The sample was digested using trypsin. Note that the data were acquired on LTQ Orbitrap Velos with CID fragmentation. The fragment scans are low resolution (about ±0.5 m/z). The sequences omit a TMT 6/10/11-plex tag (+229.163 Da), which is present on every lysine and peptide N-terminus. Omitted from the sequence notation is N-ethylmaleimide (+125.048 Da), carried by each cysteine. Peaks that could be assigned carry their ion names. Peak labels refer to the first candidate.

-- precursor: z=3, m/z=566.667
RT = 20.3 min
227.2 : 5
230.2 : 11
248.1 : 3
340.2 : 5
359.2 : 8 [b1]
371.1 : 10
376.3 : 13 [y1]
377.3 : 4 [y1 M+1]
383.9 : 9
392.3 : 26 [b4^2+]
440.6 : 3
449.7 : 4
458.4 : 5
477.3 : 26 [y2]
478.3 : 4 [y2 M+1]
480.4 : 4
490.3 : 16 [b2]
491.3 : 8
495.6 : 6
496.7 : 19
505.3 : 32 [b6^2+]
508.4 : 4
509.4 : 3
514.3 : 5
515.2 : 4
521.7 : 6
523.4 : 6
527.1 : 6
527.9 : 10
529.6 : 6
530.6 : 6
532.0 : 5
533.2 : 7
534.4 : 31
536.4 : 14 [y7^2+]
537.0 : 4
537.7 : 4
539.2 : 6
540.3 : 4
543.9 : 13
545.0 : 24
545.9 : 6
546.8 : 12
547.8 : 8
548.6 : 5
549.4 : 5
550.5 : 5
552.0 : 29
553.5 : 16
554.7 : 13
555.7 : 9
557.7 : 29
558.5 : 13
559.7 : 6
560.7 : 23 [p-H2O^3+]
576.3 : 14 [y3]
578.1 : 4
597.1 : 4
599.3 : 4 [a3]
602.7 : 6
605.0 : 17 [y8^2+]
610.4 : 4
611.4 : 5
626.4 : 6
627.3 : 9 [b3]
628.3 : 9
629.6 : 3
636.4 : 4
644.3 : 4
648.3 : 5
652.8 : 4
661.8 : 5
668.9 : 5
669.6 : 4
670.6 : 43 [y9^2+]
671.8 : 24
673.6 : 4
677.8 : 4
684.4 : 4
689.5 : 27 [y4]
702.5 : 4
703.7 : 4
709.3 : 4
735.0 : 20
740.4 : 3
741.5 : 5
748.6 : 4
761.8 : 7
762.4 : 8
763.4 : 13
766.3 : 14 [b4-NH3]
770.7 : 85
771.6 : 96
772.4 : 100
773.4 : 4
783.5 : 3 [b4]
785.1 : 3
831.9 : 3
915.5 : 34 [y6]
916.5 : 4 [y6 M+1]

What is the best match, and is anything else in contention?
EMHRPELVTK
Match confidence: almost certain, 99%

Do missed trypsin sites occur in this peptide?
Zero.